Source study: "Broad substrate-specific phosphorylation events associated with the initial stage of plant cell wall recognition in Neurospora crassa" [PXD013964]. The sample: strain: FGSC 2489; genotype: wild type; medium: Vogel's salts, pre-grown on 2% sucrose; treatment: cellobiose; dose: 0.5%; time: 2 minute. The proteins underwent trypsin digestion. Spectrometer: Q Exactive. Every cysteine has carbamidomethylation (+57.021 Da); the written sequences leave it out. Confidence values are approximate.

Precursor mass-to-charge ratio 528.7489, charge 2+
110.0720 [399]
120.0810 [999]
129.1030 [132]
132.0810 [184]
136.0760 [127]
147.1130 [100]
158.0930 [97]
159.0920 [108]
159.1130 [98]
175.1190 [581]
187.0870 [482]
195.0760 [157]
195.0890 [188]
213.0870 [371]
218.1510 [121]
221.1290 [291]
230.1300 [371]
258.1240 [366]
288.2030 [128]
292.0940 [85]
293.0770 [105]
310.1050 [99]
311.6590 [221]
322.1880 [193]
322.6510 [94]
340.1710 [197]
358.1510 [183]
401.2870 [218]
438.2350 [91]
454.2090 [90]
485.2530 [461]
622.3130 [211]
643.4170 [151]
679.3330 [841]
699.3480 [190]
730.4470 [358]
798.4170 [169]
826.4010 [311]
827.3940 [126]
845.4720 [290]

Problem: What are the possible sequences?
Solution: (ac)-STFGHYFR (confidence 99%)

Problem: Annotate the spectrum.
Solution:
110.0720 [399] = imm(H)
120.0810 [999] = imm(F)
129.1030 [132] = unassigned
132.0810 [184] = unassigned
136.0760 [127] = imm(Y)
147.1130 [100] = unassigned
158.0930 [97] = y1-17
159.0920 [108] = unassigned
159.1130 [98] = unassigned
175.1190 [581] = y1
187.0870 [482] = unassigned
195.0760 [157] = unassigned
195.0890 [188] = internal-GH
213.0870 [371] = b2-18
218.1510 [121] = unassigned
221.1290 [291] = unassigned
230.1300 [371] = unassigned
258.1240 [366] = unassigned
288.2030 [128] = unassigned
292.0940 [85] = unassigned
293.0770 [105] = unassigned
310.1050 [99] = unassigned
311.6590 [221] = y4^2
322.1880 [193] = y2
322.6510 [94] = unassigned
340.1710 [197] = y5^2
358.1510 [183] = internal-GHY
401.2870 [218] = unassigned
438.2350 [91] = unassigned
454.2090 [90] = unassigned
485.2530 [461] = y3
622.3130 [211] = y4
643.4170 [151] = unassigned
679.3330 [841] = y5
699.3480 [190] = unassigned
730.4470 [358] = unassigned
798.4170 [169] = unassigned
826.4010 [311] = y6
827.3940 [126] = unassigned
845.4720 [290] = unassigned

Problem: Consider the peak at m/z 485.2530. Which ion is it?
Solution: The ion observed at m/z 485.2530 is y3. It represents the last 3 residues (YFR), charge 1+.

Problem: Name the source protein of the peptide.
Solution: Chorismate synthase aro-2 (aro-2, Q12640), residues 2 to 9.

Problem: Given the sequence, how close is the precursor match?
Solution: +0.7 ppm, based on a calculated m/z of 528.7485.